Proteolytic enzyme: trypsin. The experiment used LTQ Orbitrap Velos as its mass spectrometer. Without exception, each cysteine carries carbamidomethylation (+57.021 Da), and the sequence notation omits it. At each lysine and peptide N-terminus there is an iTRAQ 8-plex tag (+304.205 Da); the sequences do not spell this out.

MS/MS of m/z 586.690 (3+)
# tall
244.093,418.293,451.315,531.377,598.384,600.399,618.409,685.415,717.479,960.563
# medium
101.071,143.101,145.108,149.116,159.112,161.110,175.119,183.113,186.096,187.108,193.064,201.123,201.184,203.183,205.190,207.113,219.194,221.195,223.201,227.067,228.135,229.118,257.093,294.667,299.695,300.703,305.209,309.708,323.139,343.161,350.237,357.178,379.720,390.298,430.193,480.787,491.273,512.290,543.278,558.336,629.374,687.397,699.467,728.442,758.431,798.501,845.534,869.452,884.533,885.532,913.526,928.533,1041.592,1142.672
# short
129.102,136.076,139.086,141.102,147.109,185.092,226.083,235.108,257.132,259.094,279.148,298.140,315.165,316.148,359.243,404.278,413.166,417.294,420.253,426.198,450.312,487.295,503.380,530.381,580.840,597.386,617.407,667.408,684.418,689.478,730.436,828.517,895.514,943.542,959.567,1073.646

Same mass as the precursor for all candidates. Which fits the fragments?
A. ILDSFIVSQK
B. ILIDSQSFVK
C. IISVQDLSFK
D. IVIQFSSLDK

C, IISVQDLSFK. Per candidate, the matched b and y ions number 3 for A, 3 for B, 14 for C and 2 for D.

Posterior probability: 0.99
Assigned peaks:
mz,ion
685.415,y3
451.315,y1
960.563,b6
418.293,b1
598.384,y2
618.409,b3
531.377,b2
600.399,b3-H2O
717.479,b4
244.093,internal QD
699.467,b4-H2O
913.526,y5
305.209,whole tag
201.123,internal IS
845.534,b5
207.113,internal SF-CO
101.071,imm. Q
798.501,y4
430.193,internal SVQD
343.161,internal VQD
299.695,y2^2+
1142.672,b8-H2O
159.112,internal SV-CO
228.135,internal VQ
390.298,a1
187.108,internal SV
229.118,internal DL
1041.592,y6
183.113,internal IS-H2O
512.290,y6-H2O^2+
357.178,internal QDL
689.478,a4
1073.646,b7
315.165,internal SVQ
667.408,y3-H2O
943.542,b6-NH3
298.140,internal DLS-H2O
235.108,internal SF
895.514,y5-H2O
828.517,b5-NH3
316.148,internal DLS
503.380,a2